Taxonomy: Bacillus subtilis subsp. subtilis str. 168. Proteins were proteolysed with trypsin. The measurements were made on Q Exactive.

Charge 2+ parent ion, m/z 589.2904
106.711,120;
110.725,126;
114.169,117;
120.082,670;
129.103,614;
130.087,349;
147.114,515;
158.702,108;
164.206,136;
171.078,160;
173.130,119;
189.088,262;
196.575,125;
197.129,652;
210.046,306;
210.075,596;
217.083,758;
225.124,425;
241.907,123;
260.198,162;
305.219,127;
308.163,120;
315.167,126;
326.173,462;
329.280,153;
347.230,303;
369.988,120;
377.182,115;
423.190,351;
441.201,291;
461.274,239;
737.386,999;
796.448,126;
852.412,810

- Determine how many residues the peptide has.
  Residue count: 10.

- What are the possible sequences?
  [Gln->pyro-Glu]-QLTDFENSLK
Estimated probability: 99%
Other contenders: none

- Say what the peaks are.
  120.082 [immonium F] | 129.103 [y(1)-H2O] | 130.087 [y(1)-NH3] | 147.114 [y(1)] | 189.088 [int TD-CO] | 197.129 [a(2)] | 217.083 [int TD] | 225.124 [b(2)] | 260.198 [y(2)] | 308.163 [b(3)-H2O] | 315.167 [int NSL] | 326.173 [b(3)] | 347.230 [y(3)] | 423.190 [b(4)-H2O] | 441.201 [b(4)] | 461.274 [y(4)] | 737.386 [y(6)] | 852.412 [y(7)]

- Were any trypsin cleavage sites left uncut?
  Zero missed sites.

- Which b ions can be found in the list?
  b2, b3 and b4.